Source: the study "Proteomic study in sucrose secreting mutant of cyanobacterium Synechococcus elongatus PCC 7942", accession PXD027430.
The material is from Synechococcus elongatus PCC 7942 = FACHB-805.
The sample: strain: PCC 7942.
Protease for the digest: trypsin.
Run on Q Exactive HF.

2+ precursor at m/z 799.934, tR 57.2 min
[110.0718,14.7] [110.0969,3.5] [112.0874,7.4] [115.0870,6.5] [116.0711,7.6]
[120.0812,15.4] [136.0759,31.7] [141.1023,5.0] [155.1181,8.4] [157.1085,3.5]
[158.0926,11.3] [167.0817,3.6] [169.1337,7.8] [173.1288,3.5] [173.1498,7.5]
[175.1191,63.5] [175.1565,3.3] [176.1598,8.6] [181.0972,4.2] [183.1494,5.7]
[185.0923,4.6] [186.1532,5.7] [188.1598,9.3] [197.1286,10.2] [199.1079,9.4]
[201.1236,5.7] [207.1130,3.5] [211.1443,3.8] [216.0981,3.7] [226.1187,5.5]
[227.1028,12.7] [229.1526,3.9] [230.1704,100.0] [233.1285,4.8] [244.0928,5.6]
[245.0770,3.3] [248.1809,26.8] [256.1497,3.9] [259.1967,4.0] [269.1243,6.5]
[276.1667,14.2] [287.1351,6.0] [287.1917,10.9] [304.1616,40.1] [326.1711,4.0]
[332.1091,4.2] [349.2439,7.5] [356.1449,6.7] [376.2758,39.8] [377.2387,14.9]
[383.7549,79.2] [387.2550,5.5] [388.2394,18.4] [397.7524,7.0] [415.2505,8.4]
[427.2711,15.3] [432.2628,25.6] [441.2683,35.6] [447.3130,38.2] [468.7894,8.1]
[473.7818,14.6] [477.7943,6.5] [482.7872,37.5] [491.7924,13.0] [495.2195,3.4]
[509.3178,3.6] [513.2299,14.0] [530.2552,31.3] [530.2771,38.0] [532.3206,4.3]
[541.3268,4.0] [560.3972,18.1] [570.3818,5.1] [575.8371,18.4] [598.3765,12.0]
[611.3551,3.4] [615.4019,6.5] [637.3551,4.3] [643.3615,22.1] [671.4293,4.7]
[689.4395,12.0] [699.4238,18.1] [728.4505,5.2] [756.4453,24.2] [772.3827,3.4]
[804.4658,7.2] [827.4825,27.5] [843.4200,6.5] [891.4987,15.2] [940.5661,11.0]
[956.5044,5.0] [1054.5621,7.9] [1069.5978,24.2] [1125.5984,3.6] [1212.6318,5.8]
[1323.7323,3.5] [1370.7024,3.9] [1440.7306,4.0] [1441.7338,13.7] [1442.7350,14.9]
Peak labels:
imm R-NH3 112.09
y1-H2O 157.11
y1-NH3 158.09
y1 175.12
cleaved tag 230.17
a1 259.20
y2-NH3 287.14
b1 287.19
y2 304.16
internal EPE 356.14
a2 387.26
b2 415.25
y4-NH3 513.23
y4 530.26
b3 530.28
b4 643.36
a5 728.45
b5 756.45
y6 772.38
b6 827.48
y7 843.42
b7 940.57
y8 956.50
Plausible peptides:
#1 (+229.16)-GQDLLALEPEER [high]
Modified residues: a TMT 6/10/11-plex tag on the N-terminus
Calculated mass: 1597.8514 Da
Backbone bonds with an ion: 10 of 11
Source protein: Iron-regulated ABC transporter ATPase subunit SufC (Synpcc7942_1736, Q31MF3)
Protein's organism: Synechococcus elongatus
Order not shown by the fragments: P9-E10